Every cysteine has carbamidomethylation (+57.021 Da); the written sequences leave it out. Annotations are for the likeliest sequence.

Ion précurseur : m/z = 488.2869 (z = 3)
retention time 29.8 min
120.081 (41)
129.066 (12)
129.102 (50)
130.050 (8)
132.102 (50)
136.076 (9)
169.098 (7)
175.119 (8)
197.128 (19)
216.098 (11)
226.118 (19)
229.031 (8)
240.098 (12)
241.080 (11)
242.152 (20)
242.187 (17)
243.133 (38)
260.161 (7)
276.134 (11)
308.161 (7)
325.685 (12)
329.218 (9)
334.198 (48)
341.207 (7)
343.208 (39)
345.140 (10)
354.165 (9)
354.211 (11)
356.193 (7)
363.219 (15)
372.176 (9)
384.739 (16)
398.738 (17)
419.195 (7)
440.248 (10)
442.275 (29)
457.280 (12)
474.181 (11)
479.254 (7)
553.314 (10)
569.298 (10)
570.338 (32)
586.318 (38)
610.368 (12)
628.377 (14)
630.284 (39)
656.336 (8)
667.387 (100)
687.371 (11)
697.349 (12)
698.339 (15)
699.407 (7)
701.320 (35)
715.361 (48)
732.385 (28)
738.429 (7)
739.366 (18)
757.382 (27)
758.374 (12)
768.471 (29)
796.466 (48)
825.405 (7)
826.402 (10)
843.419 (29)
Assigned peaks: y1 175.119, y3 343.208, y4 442.275, y5 570.338, y6 667.387, y6++ 334.198, y7 738.429, b5 628.377, b6++ 363.219, b7 796.466, b7++ 398.738, y5-NH3 553.314, y6-NH3++ 325.685, b5-H2O 610.368, b6-H2O++ 354.211, a7 768.471
Leading candidate: KRLETPAPQVPAR
P(correct): 99%
Modified residues: none | Theoretical neutral mass: 1461.8416 Da | Precursor mass error: -1.9 ppm | Explained intensity: 34% | Bond coverage: 7 of 12 | Protein match: ProSAAS (PCSK1N, Q9UHG2) | Observed mass: 1461.839 Da | Peptide ends: one end was not made by the enzyme

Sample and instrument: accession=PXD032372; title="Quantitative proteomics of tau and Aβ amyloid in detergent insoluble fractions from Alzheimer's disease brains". Material from Homo sapiens was analysed. Proteolysis was carried out with Lys-N. The mass spectrometer used was Orbitrap Eclipse, with HCD as the fragmentation method.